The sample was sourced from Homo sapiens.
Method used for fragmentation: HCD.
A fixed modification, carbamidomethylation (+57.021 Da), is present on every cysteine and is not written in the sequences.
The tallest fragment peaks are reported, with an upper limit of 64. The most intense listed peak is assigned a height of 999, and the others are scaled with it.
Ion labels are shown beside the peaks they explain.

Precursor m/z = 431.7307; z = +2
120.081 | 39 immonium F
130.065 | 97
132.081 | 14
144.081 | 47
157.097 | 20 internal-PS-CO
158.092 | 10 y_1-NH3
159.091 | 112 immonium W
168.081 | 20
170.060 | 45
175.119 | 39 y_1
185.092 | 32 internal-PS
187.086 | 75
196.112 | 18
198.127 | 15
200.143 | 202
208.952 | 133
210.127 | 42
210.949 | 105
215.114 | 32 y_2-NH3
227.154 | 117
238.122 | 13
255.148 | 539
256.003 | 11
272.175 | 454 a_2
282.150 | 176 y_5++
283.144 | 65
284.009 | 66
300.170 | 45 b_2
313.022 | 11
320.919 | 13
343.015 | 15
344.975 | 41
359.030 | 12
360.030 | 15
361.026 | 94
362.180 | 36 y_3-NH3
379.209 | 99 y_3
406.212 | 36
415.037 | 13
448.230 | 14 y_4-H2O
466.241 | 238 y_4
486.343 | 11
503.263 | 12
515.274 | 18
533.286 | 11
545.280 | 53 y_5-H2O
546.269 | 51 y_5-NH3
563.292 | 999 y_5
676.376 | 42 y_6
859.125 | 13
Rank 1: WLPSFGR
Certainty: 99%
Lower-ranked matches: -
PTMs: none
Calculated monoisotopic mass: 861.4497 Da
Precursor error: -3.3 ppm
Share of listed intensity explained: 56%
Precursor neutral mass: 861.447 Da